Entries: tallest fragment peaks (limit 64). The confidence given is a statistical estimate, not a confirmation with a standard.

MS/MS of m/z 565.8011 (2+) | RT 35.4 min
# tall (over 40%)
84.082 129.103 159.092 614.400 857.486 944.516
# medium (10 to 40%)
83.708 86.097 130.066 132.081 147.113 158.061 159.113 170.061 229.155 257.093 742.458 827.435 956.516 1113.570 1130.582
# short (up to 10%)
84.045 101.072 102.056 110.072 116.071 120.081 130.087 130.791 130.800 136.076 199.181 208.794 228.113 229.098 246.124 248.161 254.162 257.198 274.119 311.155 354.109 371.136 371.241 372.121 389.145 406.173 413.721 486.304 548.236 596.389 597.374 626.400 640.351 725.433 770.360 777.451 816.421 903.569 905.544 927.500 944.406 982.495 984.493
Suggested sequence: WSDQPRITK
Probability correct: 99%
Other contenders: none in contention
PTMs: none
Calculated mass: 1129.5880 Da
Bonds covered: 7 of 8
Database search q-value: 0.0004
From protein: Lysine-specific demethylase 9 (RSBN1, Q5VWQ0)
Position in protein: 609-617
Measured neutral mass: 1129.588 Da
Order not fixed by the main ion series: P5-R6
Annotated peaks: Imm-Q-NH3 (84.045) | Imm-K-NH3 (84.082) | Imm-L/I (86.097) | Imm-Q (101.072) | y1-H2O (129.103) | y1-NH3 (130.087) | y1 (147.113) | Imm-W (159.092) | a2 (246.124) | y2 (248.161) | int. PR (254.162) | b2 (274.119) | b3-H2O (371.136) | int. RIT (371.241) | b3 (389.145) | y5-H2O (596.389) | y5-NH3 (597.374) | y5 (614.400) | y6-NH3 (725.433) | y6 (742.458) | b6 (770.360) | y7 (857.486) | y8-NH3 (927.500) | y8 (944.516) | b8 (984.493)

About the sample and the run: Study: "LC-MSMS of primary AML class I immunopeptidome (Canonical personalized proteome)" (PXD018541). Sample: Homo sapiens. The study sought tumor-specific antigens for an anti-leukemia vaccine by deep profiling of MHC class I-presented peptides from primary acute myeloid leukemia samples of 19 patients. Immunopeptidomes were searched against personalized canonical proteomes derived from each patient's RNA sequencing. One patient sample was expanded as a xenograft tumor in immunodeficient mice. Experimental condition: material: leukemic blasts; clinical group: acute myeloid leukemia; extract: MHC class I peptides. The samples were not digested with a protease. Which instrument? Q Exactive HF.